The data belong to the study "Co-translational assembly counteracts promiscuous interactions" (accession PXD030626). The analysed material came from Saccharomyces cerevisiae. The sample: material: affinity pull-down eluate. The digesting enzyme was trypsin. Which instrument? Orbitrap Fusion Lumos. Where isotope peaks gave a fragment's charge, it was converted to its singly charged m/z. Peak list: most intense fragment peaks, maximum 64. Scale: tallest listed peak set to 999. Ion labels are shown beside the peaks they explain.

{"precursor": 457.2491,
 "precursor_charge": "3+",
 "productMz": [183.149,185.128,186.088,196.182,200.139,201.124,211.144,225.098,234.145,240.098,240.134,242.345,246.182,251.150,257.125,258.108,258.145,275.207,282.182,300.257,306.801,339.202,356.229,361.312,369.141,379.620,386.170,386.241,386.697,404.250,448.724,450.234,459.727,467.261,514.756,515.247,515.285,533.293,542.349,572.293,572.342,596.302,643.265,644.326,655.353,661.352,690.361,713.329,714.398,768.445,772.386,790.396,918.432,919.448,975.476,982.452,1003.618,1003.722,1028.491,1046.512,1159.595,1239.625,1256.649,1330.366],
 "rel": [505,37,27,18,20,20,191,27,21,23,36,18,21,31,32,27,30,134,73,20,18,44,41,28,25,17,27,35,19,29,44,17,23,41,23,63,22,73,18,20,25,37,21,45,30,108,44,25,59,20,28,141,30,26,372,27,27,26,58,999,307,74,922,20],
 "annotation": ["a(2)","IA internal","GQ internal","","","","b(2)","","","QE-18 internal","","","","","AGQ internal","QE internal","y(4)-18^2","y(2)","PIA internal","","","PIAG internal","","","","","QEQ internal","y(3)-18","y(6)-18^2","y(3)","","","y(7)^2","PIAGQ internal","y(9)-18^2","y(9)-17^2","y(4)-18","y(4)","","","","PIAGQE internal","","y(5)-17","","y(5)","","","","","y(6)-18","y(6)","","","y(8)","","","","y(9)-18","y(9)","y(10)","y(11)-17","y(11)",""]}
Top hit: IPIAGQEQEEKK
Estimated confidence: confident, 99%
Modified residues: none | Intensity explained: 84% | Cleavages seen: 10 of 11 | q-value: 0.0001 | Source protein: Nucleoporin NUP159 (NUP159, P40477) | Species: Saccharomyces cerevisiae